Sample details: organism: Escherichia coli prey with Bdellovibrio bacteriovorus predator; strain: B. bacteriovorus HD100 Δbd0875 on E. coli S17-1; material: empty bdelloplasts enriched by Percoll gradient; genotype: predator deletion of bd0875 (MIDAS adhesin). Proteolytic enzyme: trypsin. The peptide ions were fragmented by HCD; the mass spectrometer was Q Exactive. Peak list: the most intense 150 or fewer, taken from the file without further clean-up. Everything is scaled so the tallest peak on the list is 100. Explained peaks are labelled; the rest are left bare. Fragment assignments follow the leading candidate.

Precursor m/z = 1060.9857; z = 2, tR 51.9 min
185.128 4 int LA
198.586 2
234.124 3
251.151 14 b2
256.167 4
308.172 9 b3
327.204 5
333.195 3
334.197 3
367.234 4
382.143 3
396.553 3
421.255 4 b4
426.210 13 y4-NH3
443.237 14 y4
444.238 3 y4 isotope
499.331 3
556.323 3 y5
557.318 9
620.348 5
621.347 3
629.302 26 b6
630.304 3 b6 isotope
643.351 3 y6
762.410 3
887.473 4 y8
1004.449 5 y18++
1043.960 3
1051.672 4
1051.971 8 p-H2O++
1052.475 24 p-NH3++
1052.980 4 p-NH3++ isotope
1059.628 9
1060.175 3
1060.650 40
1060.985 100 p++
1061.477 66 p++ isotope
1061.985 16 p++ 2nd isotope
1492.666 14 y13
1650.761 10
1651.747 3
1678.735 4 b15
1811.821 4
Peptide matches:
1) IHGLADC(+57.02)MQGEMISLPGNR and a sodium ion in place of a proton (+21.982 Da), position not fixed by the fragments, 90%
Measured neutral mass: 2119.957 Da